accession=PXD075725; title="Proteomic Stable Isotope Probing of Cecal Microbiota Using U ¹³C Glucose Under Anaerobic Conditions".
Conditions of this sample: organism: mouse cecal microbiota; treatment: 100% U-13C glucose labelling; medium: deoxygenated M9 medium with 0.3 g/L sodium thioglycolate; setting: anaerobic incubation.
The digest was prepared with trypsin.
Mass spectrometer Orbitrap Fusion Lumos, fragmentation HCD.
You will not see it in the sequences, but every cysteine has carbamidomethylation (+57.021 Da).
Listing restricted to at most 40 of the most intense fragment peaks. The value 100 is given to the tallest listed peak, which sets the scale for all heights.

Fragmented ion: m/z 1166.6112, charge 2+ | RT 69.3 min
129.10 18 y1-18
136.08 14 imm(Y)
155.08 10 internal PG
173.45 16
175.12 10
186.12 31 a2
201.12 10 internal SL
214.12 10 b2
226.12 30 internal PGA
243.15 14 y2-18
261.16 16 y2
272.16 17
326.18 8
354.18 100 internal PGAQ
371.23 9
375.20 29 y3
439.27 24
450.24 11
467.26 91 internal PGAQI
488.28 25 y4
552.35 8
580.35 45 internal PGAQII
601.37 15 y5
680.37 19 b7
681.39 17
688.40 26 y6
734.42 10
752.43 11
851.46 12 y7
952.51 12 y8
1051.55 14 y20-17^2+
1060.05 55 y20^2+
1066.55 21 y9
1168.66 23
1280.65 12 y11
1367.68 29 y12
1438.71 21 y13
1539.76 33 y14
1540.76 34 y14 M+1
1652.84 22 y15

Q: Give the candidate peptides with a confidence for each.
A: NVPGAQIITASDVNTYSLLNNK
Estimated confidence: very high